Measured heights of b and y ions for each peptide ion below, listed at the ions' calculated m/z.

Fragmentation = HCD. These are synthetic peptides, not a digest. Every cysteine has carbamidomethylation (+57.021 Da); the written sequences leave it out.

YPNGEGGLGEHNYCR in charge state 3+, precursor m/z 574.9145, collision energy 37
- 175.119 / 96 [y1]
- 261.123 / 26 [b2]
- 335.150 / 24 [y2]
- 375.161 / 37 [y5++]
- 375.166 / 37 [b3]
- 468.193 / 31 [y7++]
- 498.213 / 49 [y3]
- 524.735 / 25 [y8++]
- 553.246 / 21 [y9++]
- 581.757 / 100 [y10++]
- 612.256 / 86 [y4]
- 613.265 / 24 [b12++]
- 674.789 / 50 [y12++]
- 675.273 / 23 [b7]
- 731.810 / 25 [y13++]
- 749.315 / 78 [y5]
- 878.357 / 16 [y6]
- 935.379 / 89 [y7]
- 1048.463 / 15 [y8]
- 1162.506 / 33 [y10]

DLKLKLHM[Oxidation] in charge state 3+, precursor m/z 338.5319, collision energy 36
- 166.053 / 100 [y1]
- 179.110 / 1 [b3++]
- 208.602 / 3 [y3++]
- 229.118 / 8 [b2]
- 272.649 / 7 [y4++]
- 299.700 / 1 [b5++]
- 303.112 / 91 [y2]
- 329.191 / 24 [y5++]
- 357.213 / 4 [b3]
- 393.239 / 77 [y6++]
- 416.196 / 42 [y3]
- 424.771 / 5 [b7++]
- 449.781 / 12 [y7++]
- 470.297 / 8 [b4]
- 544.291 / 29 [y4]
- 598.392 / 1 [b5]
- 657.375 / 30 [y5]
- 785.470 / 4 [y6]

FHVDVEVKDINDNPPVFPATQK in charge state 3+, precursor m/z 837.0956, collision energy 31
- 147.113 / 27 [y1]
- 275.171 / 7 [y2]
- 285.135 / 100 [b2]
- 376.219 / 11 [y3]
- 384.203 / 31 [b3]
- 444.253 / 9 [y8++]
- 447.256 / 7 [y4]
- 492.779 / 55 [y9++]
- 499.230 / 13 [b4]
- 535.269 / 19 [b9++]
- 544.309 / 52 [y5]
- 598.298 / 13 [b5]
- 691.377 / 21 [y6]
- 706.346 / 23 [b12++]
- 727.341 / 18 [b6]
- 826.409 / 18 [b7]
- 887.499 / 50 [y8]
- 891.973 / 8 [y16++]
- 984.551 / 74 [y9]
- 1063.542 / 10 [y19++]
- 1069.531 / 11 [b9]
- 1113.076 / 14 [y20++]
- 1182.615 / 9 [b10]
- 1327.664 / 15 [y12]
- 1411.685 / 11 [b12]

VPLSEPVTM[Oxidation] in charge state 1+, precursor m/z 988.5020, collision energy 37
- 166.053 / 19 [y1]
- 197.128 / 60 [b2]
- 267.101 / 100 [y2]
- 310.213 / 11 [b3]
- 366.169 / 5 [y3]
- 397.245 / 14 [b4]
- 463.222 / 47 [y4]
- 526.287 / 12 [b5]
- 623.340 / 6 [b6]
- 722.408 / 1 [b7]
- 889.434 / 1 [y8]